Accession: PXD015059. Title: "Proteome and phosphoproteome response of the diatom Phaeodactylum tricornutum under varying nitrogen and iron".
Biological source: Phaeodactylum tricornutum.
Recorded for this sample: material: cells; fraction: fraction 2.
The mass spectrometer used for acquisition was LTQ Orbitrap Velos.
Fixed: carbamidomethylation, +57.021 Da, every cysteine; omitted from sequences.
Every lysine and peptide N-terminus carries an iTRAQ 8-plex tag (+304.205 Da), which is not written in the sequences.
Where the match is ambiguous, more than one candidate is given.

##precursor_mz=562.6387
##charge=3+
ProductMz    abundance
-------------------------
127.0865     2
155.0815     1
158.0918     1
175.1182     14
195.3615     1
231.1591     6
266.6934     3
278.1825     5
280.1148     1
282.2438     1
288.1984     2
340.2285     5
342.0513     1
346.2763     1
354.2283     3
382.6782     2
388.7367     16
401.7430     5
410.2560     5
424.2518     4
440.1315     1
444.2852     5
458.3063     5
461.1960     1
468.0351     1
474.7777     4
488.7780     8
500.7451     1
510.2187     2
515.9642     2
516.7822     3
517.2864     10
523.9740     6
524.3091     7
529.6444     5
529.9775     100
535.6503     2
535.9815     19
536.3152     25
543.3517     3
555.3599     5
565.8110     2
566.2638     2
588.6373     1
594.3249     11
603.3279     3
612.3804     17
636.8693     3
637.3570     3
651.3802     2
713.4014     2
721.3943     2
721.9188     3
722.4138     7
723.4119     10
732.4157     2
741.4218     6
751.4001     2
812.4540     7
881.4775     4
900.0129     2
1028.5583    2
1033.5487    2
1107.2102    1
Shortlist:
* RVFS(+79.97)AEGPGLIR, firm, 99%
Precursor mass error: -1.5 ppm
Intensity explained: 62%
Backbone bonds with an ion: 9 of 11
Neutral mass: 1684.894 Da
Peaks accounted for:
529.98 → prec-H3PO4+++
612.38 → y(6)+
388.74 → b(4)-H3PO4++
175.12 → y(1)+
594.32 → b(9)-H3PO4++
723.41 → y(7)-H2O+
517.29 → b(7)-H3PO4++
488.78 → b(6)-H3PO4++
812.45 → y(8)+
231.16 → b(1)++
741.42 → y(7)+
555.36 → y(5)+
458.31 → y(4)+
278.18 → y(5)++
881.48 → y(9)-H3PO4+
424.25 → b(5)-H3PO4++
354.23 → b(3)++
543.35 → b(2)-NH3+
127.09 → GP-CO internal
565.81 → b(8)-H3PO4++
288.20 → y(2)+
158.09 → y(1)-NH3+
155.08 → GP internal